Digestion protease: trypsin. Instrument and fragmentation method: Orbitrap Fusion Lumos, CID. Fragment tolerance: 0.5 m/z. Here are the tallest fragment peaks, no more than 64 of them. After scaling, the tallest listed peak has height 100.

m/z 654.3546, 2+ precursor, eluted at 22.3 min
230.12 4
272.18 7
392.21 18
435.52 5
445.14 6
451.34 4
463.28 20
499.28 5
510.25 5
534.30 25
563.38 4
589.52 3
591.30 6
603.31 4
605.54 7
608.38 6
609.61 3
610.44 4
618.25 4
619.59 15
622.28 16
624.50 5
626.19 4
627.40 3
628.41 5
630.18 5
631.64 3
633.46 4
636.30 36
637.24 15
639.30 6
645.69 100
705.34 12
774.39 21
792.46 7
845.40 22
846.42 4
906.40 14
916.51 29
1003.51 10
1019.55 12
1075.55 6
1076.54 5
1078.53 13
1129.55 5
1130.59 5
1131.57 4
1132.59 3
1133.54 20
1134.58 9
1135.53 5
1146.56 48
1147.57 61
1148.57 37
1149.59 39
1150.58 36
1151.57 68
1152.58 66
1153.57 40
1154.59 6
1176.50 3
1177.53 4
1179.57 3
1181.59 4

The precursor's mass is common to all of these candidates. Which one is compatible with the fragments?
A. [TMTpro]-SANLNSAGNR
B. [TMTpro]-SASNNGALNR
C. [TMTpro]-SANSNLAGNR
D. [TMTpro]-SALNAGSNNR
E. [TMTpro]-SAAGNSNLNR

Answer: E

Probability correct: 99%
Fragment assignments: 272.18 (y2-NH3), 392.21 (b1), 463.28 (b2), 499.28 (y4-NH3), 534.30 (b3), 563.38 (a4), 591.30 (b4), 603.31 (y5), 645.69 (precursor-H2O^2), 705.34 (b5), 774.39 (y7), 792.46 (b6), 845.40 (y8), 846.42 (y8 13C), 906.40 (b7), 916.51 (y9), 1019.55 (b8), 1133.54 (b9), 1134.58 (b9 13C)